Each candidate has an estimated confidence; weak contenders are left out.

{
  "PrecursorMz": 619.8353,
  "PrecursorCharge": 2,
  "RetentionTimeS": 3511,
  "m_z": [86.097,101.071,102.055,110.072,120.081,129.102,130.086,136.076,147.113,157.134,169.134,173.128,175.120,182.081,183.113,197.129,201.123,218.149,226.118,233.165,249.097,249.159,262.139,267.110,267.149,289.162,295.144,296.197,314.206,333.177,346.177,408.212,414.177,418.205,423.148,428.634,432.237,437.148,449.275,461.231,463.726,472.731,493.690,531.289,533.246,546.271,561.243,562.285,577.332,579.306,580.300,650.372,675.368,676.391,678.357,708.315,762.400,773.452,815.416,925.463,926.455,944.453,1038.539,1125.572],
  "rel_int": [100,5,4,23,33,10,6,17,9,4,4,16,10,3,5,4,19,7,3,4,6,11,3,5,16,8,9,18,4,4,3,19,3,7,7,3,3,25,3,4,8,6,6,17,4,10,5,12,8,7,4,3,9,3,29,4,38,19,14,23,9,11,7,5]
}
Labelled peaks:
147.11 y1
218.15 y2
333.18 y3
461.23 y4
562.29 y5
675.37 y6
762.40 y7
925.46 y8
1038.54 y9
1125.57 y10
201.12 b2
314.21 b3
129.10 y1-H2O
130.09 y1-NH3
183.11 b2-H2O
296.20 b3-H2O
173.13 a2
86.10 immonium L/I
101.07 immonium Q
136.08 immonium Y
Assignment: LSLYSLTQDAK [very high]
Modified residues: none
Formula: C55H91N13O19
Calculated mass: 1237.6554 Da
Precursor error: +0.5 ppm
Explained intensity: 45%
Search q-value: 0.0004
From protein: Glutathione S-transferase LANCL1 (LANCL1, F1MVX2)
Protein's organism: Bos taurus
Precursor neutral mass: 1237.656 Da
Cleavage: one end was not made by the enzyme
Order not shown by the fragments: none

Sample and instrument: This one is from Bos taurus. The sample: strain: German Holstein; material: kidney cortex and medulla; medium: total mixed ration, 15% crude protein. Digested with trypsin. Acquired on Q Exactive HF.